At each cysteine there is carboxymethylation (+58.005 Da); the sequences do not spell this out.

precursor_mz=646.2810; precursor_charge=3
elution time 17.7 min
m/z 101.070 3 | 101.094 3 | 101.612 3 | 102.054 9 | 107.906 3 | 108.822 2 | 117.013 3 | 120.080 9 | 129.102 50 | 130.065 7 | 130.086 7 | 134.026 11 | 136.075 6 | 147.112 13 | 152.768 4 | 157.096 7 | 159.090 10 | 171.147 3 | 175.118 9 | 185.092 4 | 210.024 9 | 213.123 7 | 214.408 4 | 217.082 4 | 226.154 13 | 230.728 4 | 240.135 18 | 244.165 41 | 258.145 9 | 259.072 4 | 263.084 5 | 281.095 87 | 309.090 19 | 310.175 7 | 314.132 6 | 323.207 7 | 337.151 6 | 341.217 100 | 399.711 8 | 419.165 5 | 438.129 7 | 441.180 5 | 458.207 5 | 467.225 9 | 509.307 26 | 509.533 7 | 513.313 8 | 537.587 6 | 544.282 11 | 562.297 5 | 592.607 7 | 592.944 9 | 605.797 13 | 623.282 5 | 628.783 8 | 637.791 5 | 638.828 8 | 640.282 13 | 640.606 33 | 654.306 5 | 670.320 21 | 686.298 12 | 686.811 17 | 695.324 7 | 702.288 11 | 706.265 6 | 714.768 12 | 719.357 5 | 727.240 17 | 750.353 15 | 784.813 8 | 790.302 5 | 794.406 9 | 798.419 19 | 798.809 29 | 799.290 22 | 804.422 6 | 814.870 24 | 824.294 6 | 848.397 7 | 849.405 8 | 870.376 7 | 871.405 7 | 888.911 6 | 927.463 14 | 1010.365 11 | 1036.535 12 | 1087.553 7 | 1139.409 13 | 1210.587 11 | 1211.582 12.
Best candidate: CFEKCPWEKCPAPPK
Probability: 99%
Alternative assignments: nothing close
Theoretical neutral mass: 1935.8205 Da | Intensity explained: 70% | Protein: Late cornified envelope-like proline-rich protein 1 (LELP1, Q5T871) | Taxon: Homo sapiens | Precursor neutral mass: 1935.821 Da
Labelled peaks: 147.112 [y1] | 244.165 [y2] | 341.217 [y3] | 509.307 [y5] | 670.320 [y6] | 798.419 [y7] | 399.711 [y7 2+] | 927.463 [y8] | 1210.587 [y10] | 605.797 [y10 2+] | 686.298 [y11 2+] | 750.353 [y12 2+] | 814.870 [y13 2+] | 592.607 [y14 3+] | 309.090 [b2] | 438.129 [b3] | 727.240 [b5] | 824.294 [b6] | 1010.365 [b7] | 1139.409 [b8] | 714.768 [b10 2+] | 798.809 [b12 2+] | 129.102 [y1-H2O] | 130.086 [y1-NH3] | 226.154 [y2-H2O] | 323.207 [y3-H2O] | 790.302 [b12-NH3 2+] | 134.026 [a1] | 281.095 [a2] | 640.282 [precursor-H2O 3+] | 640.606 [precursor-NH3 3+] | 240.135 [internal-EK-H2O] | 258.145 [internal-EK] | 259.072 [internal-CP] | 458.207 [internal-KCPA] | 702.288 [internal-PWEKC] | 102.054 [Imm-E] | 120.080 [Imm-F] | 159.090 [Imm-W] | 592.944 [y14 3+ isotope] | 1211.582 [y10 isotope]

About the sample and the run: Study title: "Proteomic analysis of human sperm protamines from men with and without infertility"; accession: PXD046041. The sample is from Homo sapiens. Conditions of this sample: material: sperm; extract: acid-extracted protamines, gel bands of protamine 1 and 2. Proteins were proteolysed with trypsin. Note that the instrument was Orbitrap Fusion Lumos.